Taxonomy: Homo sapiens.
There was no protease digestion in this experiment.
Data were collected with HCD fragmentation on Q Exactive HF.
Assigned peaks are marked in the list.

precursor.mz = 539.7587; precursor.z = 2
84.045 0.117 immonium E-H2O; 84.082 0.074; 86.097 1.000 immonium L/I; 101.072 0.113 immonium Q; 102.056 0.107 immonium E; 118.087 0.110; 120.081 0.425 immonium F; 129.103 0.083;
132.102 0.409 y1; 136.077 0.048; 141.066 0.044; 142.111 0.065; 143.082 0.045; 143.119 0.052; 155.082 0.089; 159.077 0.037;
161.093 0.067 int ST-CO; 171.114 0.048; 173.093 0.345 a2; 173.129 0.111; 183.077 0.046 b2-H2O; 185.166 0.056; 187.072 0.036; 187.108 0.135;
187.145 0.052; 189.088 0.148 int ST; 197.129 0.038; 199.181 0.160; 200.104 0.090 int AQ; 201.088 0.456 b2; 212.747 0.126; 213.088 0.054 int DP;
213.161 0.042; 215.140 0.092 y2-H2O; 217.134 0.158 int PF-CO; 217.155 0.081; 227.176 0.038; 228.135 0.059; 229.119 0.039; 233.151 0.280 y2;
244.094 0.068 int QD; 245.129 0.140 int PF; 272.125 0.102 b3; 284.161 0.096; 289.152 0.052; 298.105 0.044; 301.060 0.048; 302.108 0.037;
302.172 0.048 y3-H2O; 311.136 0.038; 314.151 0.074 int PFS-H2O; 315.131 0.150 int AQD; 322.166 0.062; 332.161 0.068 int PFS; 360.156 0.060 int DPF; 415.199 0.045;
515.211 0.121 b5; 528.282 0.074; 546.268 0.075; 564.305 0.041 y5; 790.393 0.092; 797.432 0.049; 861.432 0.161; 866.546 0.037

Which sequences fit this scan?
AEAQDPFSTL
Chance of being right: 99%

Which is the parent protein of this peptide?
AT-rich interactive domain-containing protein 1A (ARID1A, O14497), residues 2097 to 2106.

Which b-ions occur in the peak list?
b2, b3 and b5.

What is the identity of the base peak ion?
m/z 86.097, ion immonium L/I, the immonium ion of leucine or isoleucine.

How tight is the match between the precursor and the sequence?
theoretical_mz=539.7562; error=+4.6 ppm.